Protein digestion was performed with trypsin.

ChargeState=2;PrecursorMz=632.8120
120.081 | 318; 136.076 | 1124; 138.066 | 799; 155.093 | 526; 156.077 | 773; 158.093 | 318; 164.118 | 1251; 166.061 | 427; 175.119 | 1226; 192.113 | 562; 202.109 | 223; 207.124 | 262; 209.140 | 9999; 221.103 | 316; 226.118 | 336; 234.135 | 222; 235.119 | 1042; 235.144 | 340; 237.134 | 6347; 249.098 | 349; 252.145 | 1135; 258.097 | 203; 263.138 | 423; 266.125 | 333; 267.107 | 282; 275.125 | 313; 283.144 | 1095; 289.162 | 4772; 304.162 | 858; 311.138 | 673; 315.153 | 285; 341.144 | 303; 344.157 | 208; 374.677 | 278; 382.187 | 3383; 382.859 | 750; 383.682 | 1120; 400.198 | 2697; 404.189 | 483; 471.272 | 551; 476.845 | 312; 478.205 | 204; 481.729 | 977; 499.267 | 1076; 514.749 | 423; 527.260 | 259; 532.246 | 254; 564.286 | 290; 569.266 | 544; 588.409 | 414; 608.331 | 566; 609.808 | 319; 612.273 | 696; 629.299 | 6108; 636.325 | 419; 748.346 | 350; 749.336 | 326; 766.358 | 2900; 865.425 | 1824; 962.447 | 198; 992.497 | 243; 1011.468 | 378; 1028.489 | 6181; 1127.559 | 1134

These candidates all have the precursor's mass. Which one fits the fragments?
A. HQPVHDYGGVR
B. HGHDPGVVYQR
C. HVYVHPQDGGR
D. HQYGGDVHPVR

Select C (HVYVHPQDGGR).

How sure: almost certain
Explained peaks: 136.076 = imm Y, 158.093 = y1-NH3, 175.119 = y1, 207.124 = int(HP-CO), 209.140 = a2, 226.118 = int(PQ), 235.119 = int(HP), 235.144 = int(VY-CO), 237.134 = b2, 263.138 = int(VY), 289.162 = y3, 315.153 = y6 2+, 341.144 = int(PQD), 374.677 = y7-H2O 2+, 382.187 = b3-H2O, 383.682 = y7 2+, 400.198 = b3, 404.189 = y4, 471.272 = a4, 478.205 = int(HPQD), 499.267 = b4, 514.749 = y9 2+, 532.246 = y5, 564.286 = y10 2+, 608.331 = a5, 612.273 = y6-NH3, 629.299 = y6, 636.325 = b5, 748.346 = y7-H2O, 749.336 = y7-NH3, 766.358 = y7, 865.425 = y8, 1011.468 = y9-NH3, 1028.489 = y9, 1127.559 = y10